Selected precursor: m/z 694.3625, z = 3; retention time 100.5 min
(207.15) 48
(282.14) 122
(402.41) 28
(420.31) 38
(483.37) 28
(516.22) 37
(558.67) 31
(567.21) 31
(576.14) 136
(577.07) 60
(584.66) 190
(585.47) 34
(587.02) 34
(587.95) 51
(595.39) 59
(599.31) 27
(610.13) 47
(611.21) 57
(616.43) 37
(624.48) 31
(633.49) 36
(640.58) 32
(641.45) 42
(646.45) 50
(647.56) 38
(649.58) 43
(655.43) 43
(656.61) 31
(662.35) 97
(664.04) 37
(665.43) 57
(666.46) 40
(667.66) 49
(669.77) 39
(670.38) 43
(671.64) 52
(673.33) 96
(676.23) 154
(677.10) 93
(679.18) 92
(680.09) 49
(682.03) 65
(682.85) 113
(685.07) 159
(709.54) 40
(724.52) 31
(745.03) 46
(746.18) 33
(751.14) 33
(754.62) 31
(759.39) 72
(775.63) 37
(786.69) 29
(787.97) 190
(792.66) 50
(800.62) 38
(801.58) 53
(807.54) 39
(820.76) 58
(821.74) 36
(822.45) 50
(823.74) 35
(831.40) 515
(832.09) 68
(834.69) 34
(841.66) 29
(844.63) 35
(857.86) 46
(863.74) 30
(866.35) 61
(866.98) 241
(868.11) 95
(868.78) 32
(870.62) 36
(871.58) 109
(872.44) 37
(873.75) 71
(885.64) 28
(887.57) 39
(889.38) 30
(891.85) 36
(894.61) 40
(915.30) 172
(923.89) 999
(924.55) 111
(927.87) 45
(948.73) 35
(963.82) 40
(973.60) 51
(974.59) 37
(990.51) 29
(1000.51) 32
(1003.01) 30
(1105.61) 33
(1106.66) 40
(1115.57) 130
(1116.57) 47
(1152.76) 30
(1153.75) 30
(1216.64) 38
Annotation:
207.15  a2
420.31  b4
787.97  y15^2+
831.40  y16^2+
866.98  y17^2+
915.30  y18-18^2+ or y18-17^2+
923.89  y18^2+
Top hit: SFNASGVEDIGLK[+8.0142]DGDSLLK[+8.0142], probability 0.99
Calculated mass: 2080.0659 Da
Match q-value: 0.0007
Observed mass: 2080.066 Da
Residues whose order the peaks leave open: S1-F2, G6-K20

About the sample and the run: The sample analysed here came from Staphylococcus aureus subsp. aureus str. Newman. The digest was prepared with trypsin. Fragmentation: CID. Fragment m/z values are accurate only to about 0.5.